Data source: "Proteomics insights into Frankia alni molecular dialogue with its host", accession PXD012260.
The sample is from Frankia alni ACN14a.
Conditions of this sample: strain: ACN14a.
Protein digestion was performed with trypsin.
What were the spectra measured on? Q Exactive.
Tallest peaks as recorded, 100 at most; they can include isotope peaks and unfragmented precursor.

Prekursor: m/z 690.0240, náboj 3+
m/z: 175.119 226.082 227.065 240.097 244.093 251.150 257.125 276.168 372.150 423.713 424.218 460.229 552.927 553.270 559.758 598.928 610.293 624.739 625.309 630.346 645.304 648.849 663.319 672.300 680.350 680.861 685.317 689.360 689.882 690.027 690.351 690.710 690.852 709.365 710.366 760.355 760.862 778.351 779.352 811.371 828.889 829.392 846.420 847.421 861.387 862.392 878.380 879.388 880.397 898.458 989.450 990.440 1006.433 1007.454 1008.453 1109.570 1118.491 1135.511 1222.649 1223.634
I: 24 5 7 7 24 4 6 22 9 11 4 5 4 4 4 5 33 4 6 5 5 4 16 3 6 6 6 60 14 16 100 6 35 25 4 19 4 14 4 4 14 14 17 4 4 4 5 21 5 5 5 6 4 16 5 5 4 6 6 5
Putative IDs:
- KAVLHGSGETEIHVGYTNR | fairly high, 90%
Modified residues: none; Elemental formula: C89H142N28O29; Calculated mass: 2067.0498 Da; Mass error: +0.2 ppm; Share of listed intensity explained: 30%; Bond coverage: 8 of 18; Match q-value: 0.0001; Protein: UvrABC system protein A (uvrA, Q0RGZ8)
Fragment ions:
175.119: y1
553.270: y4
610.293: y5
709.365: y6
846.420: y7
423.713: y7 2+
760.355: y14 2+
828.889: y15 2+
1109.570: b11
1222.649: b12
680.350: b13 2+
690.027: precursor 3+
424.218: y7 2+ iso1
710.366: y6 iso1
760.862: y14 2+ iso1
829.392: y15 2+ iso1
847.421: y7 iso1